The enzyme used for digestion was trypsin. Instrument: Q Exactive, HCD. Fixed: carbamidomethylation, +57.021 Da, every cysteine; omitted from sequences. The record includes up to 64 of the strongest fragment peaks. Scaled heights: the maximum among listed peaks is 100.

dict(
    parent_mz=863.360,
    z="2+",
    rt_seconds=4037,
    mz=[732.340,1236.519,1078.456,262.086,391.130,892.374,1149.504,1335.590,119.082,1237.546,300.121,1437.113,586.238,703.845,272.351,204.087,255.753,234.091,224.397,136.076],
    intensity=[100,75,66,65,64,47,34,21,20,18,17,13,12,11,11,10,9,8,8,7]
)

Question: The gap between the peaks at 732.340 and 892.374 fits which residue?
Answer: The spacing comes out at 160.034. That corresponds to cysteine (C) with carbamidomethylation, residue mass 160.031.

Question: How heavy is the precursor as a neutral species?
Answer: Evaluating 2 × (m/z − 1.00728) gives 1724.705 Da.

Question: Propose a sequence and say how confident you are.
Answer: TCEVSAWCPTEEEK
How sure: 99%

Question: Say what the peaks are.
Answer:
* 234.09 = a(2)
* 262.09 = b(2)
* 391.13 = b(3)
* 586.24 = internal PTEEE
* 732.34 = y(6)
* 892.37 = y(7)
* 1078.46 = y(8)
* 1149.50 = y(9)
* 1236.52 = y(10)
* 1335.59 = y(11)

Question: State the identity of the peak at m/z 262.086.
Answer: The identity of the m/z 262.086 peak is b(2): the first 2 residues (TC), charge 1+.